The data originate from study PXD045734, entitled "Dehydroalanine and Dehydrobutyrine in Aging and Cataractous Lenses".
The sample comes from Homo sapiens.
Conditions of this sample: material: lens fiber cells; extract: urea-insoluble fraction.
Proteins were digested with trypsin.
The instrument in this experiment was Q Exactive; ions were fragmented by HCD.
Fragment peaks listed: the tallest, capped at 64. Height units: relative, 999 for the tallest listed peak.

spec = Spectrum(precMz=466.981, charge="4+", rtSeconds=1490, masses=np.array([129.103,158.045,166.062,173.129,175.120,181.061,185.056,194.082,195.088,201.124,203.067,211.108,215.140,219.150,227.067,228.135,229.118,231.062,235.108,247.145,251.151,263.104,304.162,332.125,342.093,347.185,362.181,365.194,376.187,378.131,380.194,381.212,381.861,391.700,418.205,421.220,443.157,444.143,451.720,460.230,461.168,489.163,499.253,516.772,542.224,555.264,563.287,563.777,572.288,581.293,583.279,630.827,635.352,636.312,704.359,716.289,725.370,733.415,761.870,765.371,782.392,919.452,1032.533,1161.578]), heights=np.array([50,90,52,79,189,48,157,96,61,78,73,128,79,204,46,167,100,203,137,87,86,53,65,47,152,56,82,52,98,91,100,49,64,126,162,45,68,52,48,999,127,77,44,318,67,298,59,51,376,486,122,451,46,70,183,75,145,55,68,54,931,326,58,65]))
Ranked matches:
1. VQDDFVEIHGK(ac)HNER - 90%
PTMs: acetylation on K11 | Elemental formula: C80H121N25O27 | Bonds covered: 13 of 14 | Protein match: Alpha-crystallin A chain (CRYAA, P02489) | Species: Homo sapiens | Observed mass: 1863.895 Da
Labelled peaks: 175.120: y1, 195.088: int HG, 201.124: int VE-CO, 203.067: int DD-CO, 211.108: b2-NH3, 219.150: int FV-CO, 228.135: b2, 229.118: int VE, 231.062: int DD, 235.108: int DF-CO, 247.145: int FV, 251.151: int IH, 263.104: int DF, 304.162: y2, 362.181: int EIH-H2O, 365.194: int HGK(ac), 376.187: int FVE, 378.131: int DDF, 380.194: int EIH, 391.700: y6++, 418.205: y3, 451.720: y7-NH3++, 460.230: y7++, 516.772: y8++, 555.264: y4, 572.288: y9-H2O++, 581.293: y9++, 630.827: y10++, 704.359: y11++, 725.370: y5, 761.870: y12++, 765.371: y6-NH3, 782.392: y6, 919.452: y7, 1032.533: y8, 1161.578: y9